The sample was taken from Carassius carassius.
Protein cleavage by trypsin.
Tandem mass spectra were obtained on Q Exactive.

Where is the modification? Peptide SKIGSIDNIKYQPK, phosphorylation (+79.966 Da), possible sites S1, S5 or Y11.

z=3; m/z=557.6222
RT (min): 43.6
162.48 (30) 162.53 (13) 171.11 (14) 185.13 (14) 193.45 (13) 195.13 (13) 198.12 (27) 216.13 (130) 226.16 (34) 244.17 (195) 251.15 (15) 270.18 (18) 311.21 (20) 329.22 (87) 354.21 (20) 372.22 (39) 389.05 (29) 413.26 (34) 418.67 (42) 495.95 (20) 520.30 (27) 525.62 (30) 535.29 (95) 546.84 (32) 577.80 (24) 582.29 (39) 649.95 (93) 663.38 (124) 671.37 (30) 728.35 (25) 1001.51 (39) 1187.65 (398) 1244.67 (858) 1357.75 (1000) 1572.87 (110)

The modification lies on S5, hence SKIGS[+79.9663]IDNIKYQPK. The fragment evidence, b2 at 216.13 and b3 at 329.22, agrees with S5 but not with S1. Modification at S5 explains y4 at 535.29 and y5 at 663.38; modification at Y11 does not.

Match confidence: 0.99
Peak assignments: 244.17 = y2 | 372.22 = y3 | 535.29 = y4 | 663.38 = y5 | 216.13 = b2 | 329.22 = b3 | 226.16 = y2-H2O | 354.21 = y3-H2O | 1187.65 = y10-H3PO4 | 1244.67 = y11-H3PO4 | 1357.75 = y12-H3PO4 | 198.12 = b2-H2O | 311.21 = b3-H2O | 171.11 = int. IG